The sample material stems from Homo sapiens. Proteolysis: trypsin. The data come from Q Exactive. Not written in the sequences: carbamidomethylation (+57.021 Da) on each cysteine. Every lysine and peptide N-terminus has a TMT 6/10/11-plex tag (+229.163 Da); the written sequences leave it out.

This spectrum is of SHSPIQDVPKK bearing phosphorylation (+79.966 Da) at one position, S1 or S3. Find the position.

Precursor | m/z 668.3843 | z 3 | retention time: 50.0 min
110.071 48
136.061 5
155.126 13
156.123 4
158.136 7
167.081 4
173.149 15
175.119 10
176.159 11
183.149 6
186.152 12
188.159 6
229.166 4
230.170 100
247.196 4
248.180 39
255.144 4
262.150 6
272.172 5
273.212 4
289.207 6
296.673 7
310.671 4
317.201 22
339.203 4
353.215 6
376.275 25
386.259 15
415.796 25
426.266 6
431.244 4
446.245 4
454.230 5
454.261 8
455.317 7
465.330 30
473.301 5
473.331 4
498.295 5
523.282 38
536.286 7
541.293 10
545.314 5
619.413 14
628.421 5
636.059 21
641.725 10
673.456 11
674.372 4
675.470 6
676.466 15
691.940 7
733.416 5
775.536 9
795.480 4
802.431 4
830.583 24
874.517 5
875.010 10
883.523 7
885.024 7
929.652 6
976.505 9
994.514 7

Result: site S3, SHS[+79.9663]PIQDVPKK. Putting the modification on S3 matches b1 at 317.201 and b2 at 454.261; putting it on S1 does not.

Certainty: 99%
Peak assignments: immonium H at 110.071; cleaved tag at 230.170; a1 at 289.207; b4-98(2+) at 310.671; b1 at 317.201; int. PIQ at 339.203; y1 at 376.275; y3(2+) at 415.796; a2 at 426.266; b6-98(2+) at 431.244; int. PIQD at 454.230; b2 at 454.261; y4(2+) at 465.330; b3-98 at 523.282; y8(2+) at 691.940; b5-98 at 733.416; y3 at 830.583; y4 at 929.652; b7-98 at 976.505